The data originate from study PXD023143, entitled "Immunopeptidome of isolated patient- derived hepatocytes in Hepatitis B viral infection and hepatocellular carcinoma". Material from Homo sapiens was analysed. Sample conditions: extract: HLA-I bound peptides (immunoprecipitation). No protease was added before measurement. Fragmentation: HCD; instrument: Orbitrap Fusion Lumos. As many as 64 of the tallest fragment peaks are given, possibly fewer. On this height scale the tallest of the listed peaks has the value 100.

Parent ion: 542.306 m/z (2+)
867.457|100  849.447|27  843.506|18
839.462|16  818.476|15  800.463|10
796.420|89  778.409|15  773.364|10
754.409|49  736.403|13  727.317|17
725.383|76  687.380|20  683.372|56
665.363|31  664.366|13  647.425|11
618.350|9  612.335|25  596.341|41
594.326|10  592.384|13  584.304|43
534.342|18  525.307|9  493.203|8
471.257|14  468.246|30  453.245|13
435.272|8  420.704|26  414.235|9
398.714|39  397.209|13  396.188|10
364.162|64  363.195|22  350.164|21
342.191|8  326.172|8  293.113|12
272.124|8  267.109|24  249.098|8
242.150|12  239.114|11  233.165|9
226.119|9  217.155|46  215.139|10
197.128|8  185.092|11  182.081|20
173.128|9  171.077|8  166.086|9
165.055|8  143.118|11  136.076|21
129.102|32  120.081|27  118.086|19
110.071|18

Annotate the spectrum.
ion	m/z
b9	867.46
b8	796.42
b7	725.38
y2	217.16
b6	596.34
b8^2+	398.71
internal PVEAA	468.25
b9-H2O	849.45
b7^2+	363.20
y1	118.09
a9	839.46
b8-H2O	778.41
internal PVEA	397.21
internal AAV	242.15
b2	185.09
b3	272.12
internal PVE	326.17

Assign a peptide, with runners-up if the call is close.
- [Acetyl]-AASKPVEAAVV (99%)
Probable second peptide in the scan: HEPEPHILL [z=2] - b2 267.11, b3 364.16, b4 493.20, y5 592.38, b6 727.32, y7 818.48